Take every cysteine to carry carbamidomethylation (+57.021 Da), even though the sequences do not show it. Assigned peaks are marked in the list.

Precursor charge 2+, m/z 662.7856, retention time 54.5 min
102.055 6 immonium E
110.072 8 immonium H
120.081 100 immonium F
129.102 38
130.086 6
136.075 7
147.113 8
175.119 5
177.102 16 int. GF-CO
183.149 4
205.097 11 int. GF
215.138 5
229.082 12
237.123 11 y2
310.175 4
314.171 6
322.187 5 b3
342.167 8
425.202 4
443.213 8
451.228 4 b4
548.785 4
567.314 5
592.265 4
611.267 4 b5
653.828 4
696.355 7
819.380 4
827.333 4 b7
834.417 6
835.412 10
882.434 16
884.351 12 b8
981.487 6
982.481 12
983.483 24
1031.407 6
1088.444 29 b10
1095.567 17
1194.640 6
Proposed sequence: AIHECSEGFGFA (high)
Formula: C58H81N15O19S | Explained intensity: 46% | Bonds covered: 6 of 11 | Neutral mass: 1323.557 Da | Residues whose order the peaks leave open: A1-H3, S6-E7, F9-G10, F11-A12

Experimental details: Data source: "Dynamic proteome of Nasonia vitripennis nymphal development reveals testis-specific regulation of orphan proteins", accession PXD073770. The sample was prepared from Nasonia vitripennis. Proteolysis was carried out with trypsin. Data acquired on Q Exactive HF.